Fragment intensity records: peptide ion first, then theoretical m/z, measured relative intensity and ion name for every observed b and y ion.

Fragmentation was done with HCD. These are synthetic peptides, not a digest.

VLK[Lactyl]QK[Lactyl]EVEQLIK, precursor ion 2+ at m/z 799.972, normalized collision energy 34
147.113: 37.1 = y1
213.160: 22.5 = b2
260.197: 29.3 = y2
373.281: 18.9 = y3
413.276: 57.5 = b3
435.750: 2.0 = b6(2+)
501.340: 27.0 = y4
541.334: 7.8 = b4
593.838: 5.3 = y9(2+)
630.382: 36.1 = y5
670.377: 3.6 = b10(2+)
693.896: 25.2 = y10(2+)
729.451: 35.6 = y6
741.451: 5.5 = b5
858.493: 56.8 = y7
870.493: 8.2 = b6
969.562: 5.2 = b7
1058.609: 100.0 = y8
1098.604: 3.2 = b8
1186.668: 71.8 = y9
1226.663: 3.8 = b9
1386.784: 40.6 = y10

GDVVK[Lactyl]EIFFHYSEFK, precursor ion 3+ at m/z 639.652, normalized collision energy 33
147.113: 37.2 = y1
173.056: 32.0 = b2
272.124: 100.0 = b3
294.181: 68.3 = y2
371.193: 9.9 = b4
405.693: 19.5 = y6(2+)
423.224: 5.1 = y3
479.227: 11.7 = y7(2+)
510.256: 32.2 = y4
552.761: 24.2 = y8(2+)
571.309: 5.7 = b5
609.303: 14.8 = y9(2+)
673.319: 58.1 = y5
673.824: 20.3 = y10(2+)
773.882: 79.3 = y11(2+)
810.378: 81.2 = y6
823.417: 18.1 = y12(2+)
957.446: 60.3 = y7
1104.515: 92.0 = y8
1217.599: 58.2 = y9
1346.642: 50.2 = y10
1546.758: 4.7 = y11

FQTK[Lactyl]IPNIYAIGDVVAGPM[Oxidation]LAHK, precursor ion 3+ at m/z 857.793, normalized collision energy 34
147.113: 21.6 = y1
276.134: 100.0 = b2
284.172: 42.6 = y2
355.209: 24.8 = y3
377.182: 13.3 = b3
385.205: 16.3 = y7(2+)
420.723: 9.4 = y8(2+)
451.243: 6.6 = b7(2+)
468.293: 9.2 = y4
507.785: 30.2 = b8(2+)
577.298: 47.8 = b4
577.305: 47.8 = y11(2+)
589.316: 10.4 = b9(2+)
690.382: 79.0 = b5
712.381: 35.7 = y6
769.403: 87.5 = y7
787.435: 10.1 = b6
840.440: 98.6 = y8
901.478: 39.0 = b7
939.508: 57.9 = y9
941.498: 26.4 = y18(2+)
1014.562: 52.3 = b8
1038.576: 24.1 = y10
1148.622: 18.0 = y21(2+)
1153.603: 13.5 = y11
1210.625: 91.7 = y12
1212.651: 33.7 = y22(2+)
1248.662: 13.5 = b10
1323.709: 27.0 = y13
1394.746: 18.6 = y14
1557.809: 17.1 = y15

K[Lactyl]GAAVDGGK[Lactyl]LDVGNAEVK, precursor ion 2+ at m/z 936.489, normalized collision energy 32
147.113: 10.6 = y1
246.181: 13.3 = y2
258.145: 28.5 = b2
329.182: 100.0 = b3
375.224: 7.5 = y3
400.219: 53.6 = b4
446.261: 9.6 = y4
464.740: 0.5 = b9(2+)
499.287: 18.1 = b5
560.304: 6.5 = y5
572.814: 0.3 = y10(2+)
578.796: 0.6 = b11(2+)
601.325: 0.2 = y11(2+)
614.314: 12.3 = b6
617.325: 38.9 = y6
628.330: 0.4 = b12(2+)
671.336: 2.0 = b7
687.349: 0.2 = y13(2+)
716.394: 29.6 = y7
728.357: 2.0 = b8
736.883: 0.8 = y14(2+)
749.381: 2.9 = b15(2+)
772.402: 0.5 = y15(2+)
831.421: 23.6 = y8
928.473: 5.7 = b9
944.505: 23.3 = y9
1041.557: 2.6 = b10
1144.621: 6.7 = y10
1156.584: 4.0 = b11
1201.642: 9.6 = y11
1255.653: 2.0 = b12
1258.664: 30.5 = y12
1312.674: 0.7 = b13
1373.691: 51.6 = y13
1426.717: 0.9 = b14
1472.759: 17.3 = y14
1497.754: 0.2 = b15
1543.796: 8.5 = y15
1614.833: 1.9 = y16
1626.797: 0.5 = b16
1671.855: 2.6 = y17
1725.865: 0.3 = b17

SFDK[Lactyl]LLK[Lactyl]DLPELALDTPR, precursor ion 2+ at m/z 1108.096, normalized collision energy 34
175.119: 18.3 = y1
235.108: 14.7 = b2
272.172: 18.8 = y2
350.135: 8.6 = b3
373.219: 56.3 = y3
488.246: 9.5 = y4
550.251: 26.5 = b4
601.330: 14.5 = y5
663.335: 20.3 = b5
672.367: 18.9 = y6
776.419: 7.4 = b6
785.452: 12.1 = y7
914.494: 3.1 = y8
976.535: 2.0 = b7
1011.547: 100.0 = y9
1091.562: 2.2 = b8
1124.631: 51.1 = y10
1239.658: 61.7 = y11
1439.774: 49.5 = y12
1552.858: 36.5 = y13
1665.942: 11.9 = y14

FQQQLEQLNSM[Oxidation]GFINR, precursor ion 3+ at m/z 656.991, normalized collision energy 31
175.119: 42.0 = y1
276.134: 48.3 = b2
289.162: 23.2 = y2
377.189: 7.8 = y6(2+)
402.246: 75.4 = y3
404.193: 33.4 = b3
420.705: 6.0 = y7(2+)
477.727: 2.2 = y8(2+)
532.251: 17.6 = b4
534.269: 6.6 = y9(2+)
549.314: 10.4 = y4
606.336: 100.0 = y5
645.336: 16.0 = b5
753.371: 10.6 = y6
774.378: 18.8 = b6
840.403: 23.4 = y7
847.420: 4.6 = y14(2+)
902.437: 20.0 = b7
954.446: 29.3 = y8
1015.521: 8.3 = b8
1067.530: 3.9 = y9
1129.564: 6.2 = b9
1195.589: 2.5 = y10
1363.631: 2.4 = b11

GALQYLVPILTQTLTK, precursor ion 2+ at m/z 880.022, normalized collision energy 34
129.066: 1.5 = b2
147.113: 1.8 = y1
242.150: 42.6 = b3
248.160: 4.9 = y2
361.245: 2.8 = y3
370.208: 7.6 = b4
462.292: 10.1 = y4
507.813: 1.1 = y9(2+)
533.272: 11.1 = b5
590.351: 6.7 = y5
646.356: 7.2 = b6
691.398: 14.6 = y6
745.424: 2.1 = b7
804.483: 12.6 = y7
851.511: 1.9 = y15(2+)
917.567: 3.2 = y8
1014.619: 100.0 = y9
1113.688: 25.1 = y10
1226.772: 14.1 = y11
1389.835: 10.0 = y12

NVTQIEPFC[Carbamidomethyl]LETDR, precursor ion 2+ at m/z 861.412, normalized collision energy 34
175.119: 28.1 = y1
214.119: 31.3 = b2
290.146: 1.8 = y2
315.166: 11.2 = b3
391.194: 8.0 = y3
443.225: 4.6 = b4
519.240: 3.2 = y8(2+)
520.236: 5.1 = y4
556.309: 4.2 = b5
633.320: 6.1 = y5
793.351: 6.5 = y6
940.419: 5.1 = y7
1037.472: 100.0 = y8
1166.515: 49.0 = y9
1279.599: 31.3 = y10
1407.657: 11.7 = y11
1508.705: 17.0 = y12

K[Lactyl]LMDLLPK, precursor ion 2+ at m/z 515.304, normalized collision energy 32
147.113: 22.3 = y1
244.166: 100.0 = y2
314.207: 14.8 = b2
337.183: 4.2 = b5(2+)
357.250: 8.5 = y3
415.246: 8.0 = y7(2+)
442.252: 6.7 = b7(2+)
445.248: 6.0 = b3
470.334: 8.3 = y4
560.275: 11.9 = b4
585.361: 6.7 = y5
673.359: 8.7 = b5
716.401: 38.2 = y6
786.443: 1.9 = b6
829.485: 15.0 = y7
883.496: 1.7 = b7